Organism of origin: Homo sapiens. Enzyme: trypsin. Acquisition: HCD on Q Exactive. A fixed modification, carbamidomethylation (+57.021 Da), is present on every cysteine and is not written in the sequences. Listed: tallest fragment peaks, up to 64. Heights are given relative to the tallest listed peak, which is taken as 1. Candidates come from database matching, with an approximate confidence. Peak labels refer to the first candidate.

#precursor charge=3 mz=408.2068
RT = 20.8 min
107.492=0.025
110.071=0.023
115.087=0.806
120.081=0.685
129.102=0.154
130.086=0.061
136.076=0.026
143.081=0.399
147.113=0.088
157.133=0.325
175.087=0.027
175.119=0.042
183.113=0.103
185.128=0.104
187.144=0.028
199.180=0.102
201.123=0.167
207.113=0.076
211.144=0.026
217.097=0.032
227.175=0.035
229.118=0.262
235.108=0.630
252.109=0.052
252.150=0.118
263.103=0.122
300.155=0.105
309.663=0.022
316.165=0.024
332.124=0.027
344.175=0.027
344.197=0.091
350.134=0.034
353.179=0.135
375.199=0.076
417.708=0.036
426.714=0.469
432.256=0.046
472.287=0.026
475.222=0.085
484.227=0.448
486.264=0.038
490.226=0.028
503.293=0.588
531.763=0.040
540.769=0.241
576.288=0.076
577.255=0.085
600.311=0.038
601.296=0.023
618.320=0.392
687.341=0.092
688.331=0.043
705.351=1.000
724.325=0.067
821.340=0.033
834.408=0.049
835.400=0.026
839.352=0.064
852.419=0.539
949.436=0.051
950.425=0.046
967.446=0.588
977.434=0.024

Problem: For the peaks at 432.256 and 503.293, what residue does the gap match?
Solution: Observed difference: 71.037. Matching residue: alanine (A). Residue mass: 71.037.

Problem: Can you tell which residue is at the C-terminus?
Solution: Lysine, i.e. K.

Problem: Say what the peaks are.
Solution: a2 115.087 | imm(F) 120.081 | y1-H2O 129.102 | y1-NH3 130.086 | b2 143.081 | y1 147.113 | AL-CO internal 157.133 | AL internal 185.128 | LD-CO internal 201.123 | FS-CO internal 207.113 | FS-H2O internal 217.097 | LD internal 229.118 | FS internal 235.108 | y4++ 252.150 | DF internal 263.103 | ALD internal 300.155 | y5++ 309.663 | DFS-H2O internal 332.124 | y6-H2O++ 344.175 | DFS internal 350.134 | y6++ 353.179 | y7-H2O++ 417.708 | y7++ 426.714 | y3 432.256 | y8-H2O++ 475.222 | y8++ 484.227 | y4-NH3 486.264 | y4 503.293 | y9-H2O++ 531.763 | y9++ 540.769 | y10++ 576.288 | y5-H2O 600.311 | y5-NH3 601.296 | y5 618.320 | y6-H2O 687.341 | y6-NH3 688.331 | y6 705.351 | y7-H2O 834.408 | y7-NH3 835.400 | y7 852.419 | y8-H2O 949.436 | y8-NH3 950.425 | y8 967.446

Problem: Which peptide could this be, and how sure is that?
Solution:
  AALDFSDAREK (confidence 0.99)

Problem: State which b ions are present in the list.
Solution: b2.